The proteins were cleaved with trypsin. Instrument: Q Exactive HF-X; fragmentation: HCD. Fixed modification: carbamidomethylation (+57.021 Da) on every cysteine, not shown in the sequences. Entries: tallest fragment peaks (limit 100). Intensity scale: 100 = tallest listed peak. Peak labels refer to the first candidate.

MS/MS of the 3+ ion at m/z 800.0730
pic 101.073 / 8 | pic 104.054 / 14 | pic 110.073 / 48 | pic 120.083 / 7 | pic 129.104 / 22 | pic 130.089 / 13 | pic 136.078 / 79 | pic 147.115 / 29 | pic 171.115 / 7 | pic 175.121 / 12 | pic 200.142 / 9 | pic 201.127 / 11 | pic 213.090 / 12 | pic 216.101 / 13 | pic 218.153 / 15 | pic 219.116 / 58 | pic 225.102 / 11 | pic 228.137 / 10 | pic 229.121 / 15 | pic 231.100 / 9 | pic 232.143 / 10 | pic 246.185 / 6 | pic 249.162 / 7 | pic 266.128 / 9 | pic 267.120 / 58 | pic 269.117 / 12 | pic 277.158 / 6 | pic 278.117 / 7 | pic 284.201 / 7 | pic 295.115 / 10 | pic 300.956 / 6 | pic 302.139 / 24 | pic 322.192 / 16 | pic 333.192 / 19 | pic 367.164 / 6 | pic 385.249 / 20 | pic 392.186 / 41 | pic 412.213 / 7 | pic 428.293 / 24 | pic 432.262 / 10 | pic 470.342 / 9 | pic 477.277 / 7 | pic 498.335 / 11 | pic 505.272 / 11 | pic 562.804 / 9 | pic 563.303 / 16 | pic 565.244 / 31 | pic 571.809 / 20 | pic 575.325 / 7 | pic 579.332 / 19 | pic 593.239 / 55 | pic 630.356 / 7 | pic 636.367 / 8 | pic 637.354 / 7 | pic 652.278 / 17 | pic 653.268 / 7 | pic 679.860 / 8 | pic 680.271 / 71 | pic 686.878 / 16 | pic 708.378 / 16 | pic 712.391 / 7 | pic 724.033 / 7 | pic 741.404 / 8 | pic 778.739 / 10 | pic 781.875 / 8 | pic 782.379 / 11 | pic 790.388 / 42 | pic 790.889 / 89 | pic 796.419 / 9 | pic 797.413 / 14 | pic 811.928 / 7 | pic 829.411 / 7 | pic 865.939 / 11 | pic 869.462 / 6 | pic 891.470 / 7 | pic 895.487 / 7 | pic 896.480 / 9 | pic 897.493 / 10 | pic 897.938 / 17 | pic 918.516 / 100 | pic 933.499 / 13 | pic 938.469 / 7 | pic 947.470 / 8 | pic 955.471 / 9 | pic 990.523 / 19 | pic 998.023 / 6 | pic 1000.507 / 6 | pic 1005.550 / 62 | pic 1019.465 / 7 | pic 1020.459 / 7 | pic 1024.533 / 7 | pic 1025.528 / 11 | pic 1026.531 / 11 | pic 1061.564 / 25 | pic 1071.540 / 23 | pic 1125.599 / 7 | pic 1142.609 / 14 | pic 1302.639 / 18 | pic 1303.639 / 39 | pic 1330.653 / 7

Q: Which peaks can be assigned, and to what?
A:
| m/z | ion |
|---|---|
| 147.115 | y1 +K |
| 218.153 | y2 +A |
| 428.293 | y4 +PL |
| 575.325 | y5 +M[Oxidation] |
| 712.391 | y6 +H |
| 955.471 | y8 +DQ |
| 563.303 | y10 2+ +GL |
| 829.411 | y15 2+ |
| 897.938 | y16 2+ +H |
| 947.470 | y17 2+ +V |
| 724.033 | y19 3+ +YI |
| 229.121 | b2 +ID |
| 392.186 | b3 +Y |
| 505.272 | b4 +I |
| 741.404 | b6 +VH |
| 869.462 | b7 +Q |
| 1000.507 | b8 +M |
| 1071.540 | b9 +A |
| 1330.653 | b12 +MAG |
| 129.104 | y1-H2O |
| 130.089 | y1-NH3 |
| 200.142 | y2-H2O |
| 412.213 | y7-NH3 2+ |
| 797.413 | y15-CH4SO 2+ |
| 865.939 | y16-CH4SO 2+ |
| 938.469 | y17-H2O 2+ |
| 201.127 | a2 |
| 477.277 | a4 |
| 778.739 | prec-CH4SO 3+ |
| 101.073 | immonium Q |
| 104.054 | immonium M |
| 110.073 | immonium H |
| 136.078 | immonium Y |

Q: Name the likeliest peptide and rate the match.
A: IDYIVHQMAMAGLDQHM[Oxidation]PLAK [0.99]